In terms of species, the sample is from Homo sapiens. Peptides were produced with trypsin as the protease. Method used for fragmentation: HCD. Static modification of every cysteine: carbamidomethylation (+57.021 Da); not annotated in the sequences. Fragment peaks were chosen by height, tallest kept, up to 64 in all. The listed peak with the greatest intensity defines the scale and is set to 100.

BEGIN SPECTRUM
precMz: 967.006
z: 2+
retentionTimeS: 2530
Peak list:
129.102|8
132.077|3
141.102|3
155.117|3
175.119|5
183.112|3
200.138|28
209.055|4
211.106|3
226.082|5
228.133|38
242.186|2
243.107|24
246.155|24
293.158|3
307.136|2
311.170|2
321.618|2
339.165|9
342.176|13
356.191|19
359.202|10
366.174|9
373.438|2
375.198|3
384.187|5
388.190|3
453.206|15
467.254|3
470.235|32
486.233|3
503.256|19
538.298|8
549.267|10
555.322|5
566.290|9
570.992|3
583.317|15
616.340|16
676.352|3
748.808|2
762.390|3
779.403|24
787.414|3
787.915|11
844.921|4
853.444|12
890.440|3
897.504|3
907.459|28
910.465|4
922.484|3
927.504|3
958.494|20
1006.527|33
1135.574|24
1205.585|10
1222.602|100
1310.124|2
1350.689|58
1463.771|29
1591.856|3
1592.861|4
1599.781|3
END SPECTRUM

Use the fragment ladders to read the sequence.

The precursor's neutral mass is 1931.997 Da, given m/z 967.006 and charge 2+.

y fragments, read from the C-terminus, starting with one water and one proton (19.018):
y1 175.119: +156.101 = R
y2 246.155: +71.036 = A
y3 375.198: +129.043 = E
y4 503.256: +128.058 = Q
y5 616.340: +113.084 = L/I
y6 779.403: +163.063 = Y
y7 907.459: +128.056 = Q
y8 1006.527: +99.068 = V
y9 1135.574: +129.047 = E
y10 1222.602: +87.028 = S
y11 1350.689: +128.087 = K
y12 1463.771: +113.082 = L/I
The whole peptide (MH+) lies 469.23 above the last y ion, matching a stretch that the mass alone does not identify

b ladder (N-terminus first), start = proton (1.007):
b2 228.133: +227.126 = tentatively A + R, or L/I + N, or Q + V, order unknown
b3 342.176: +114.043 = N
b4 470.235: +128.059 = Q
b5 583.317: +113.082 = L/I

These steps get as far as [227.126 Da]NQLKSEVQYLQEAR, leaving the gaps open. Read L as L or I.

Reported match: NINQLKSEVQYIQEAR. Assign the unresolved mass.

227.126: NI, 227.127 by calculation
Calculated mass 1932.006 Da; observed 1931.997 Da.

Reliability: 99%
Labelled peaks: y10 1222.602, y11 1350.689, b2 228.133, y8 1006.527, b4 470.235, y12 1463.771, a2 200.138, y7 907.459, int. NQ 243.107, y9 1135.574, y6 779.403, y2 246.155, prec-NH3 2+ 958.494, int. INQ 356.191, y4 503.256, y5 616.340, b5 583.317, b4-NH3 453.206, b3 342.176, y14 2+ 853.444, y13-NH3 2+ 787.915, y10-NH3 1205.585, b5-NH3 566.290, y1 175.119, a5 555.322, b8-NH3 910.465, y13-H2O 2+ 787.414, y7-NH3 890.440, y4-NH3 486.233, y3 375.198, b2-NH3 211.106, int. LK 242.186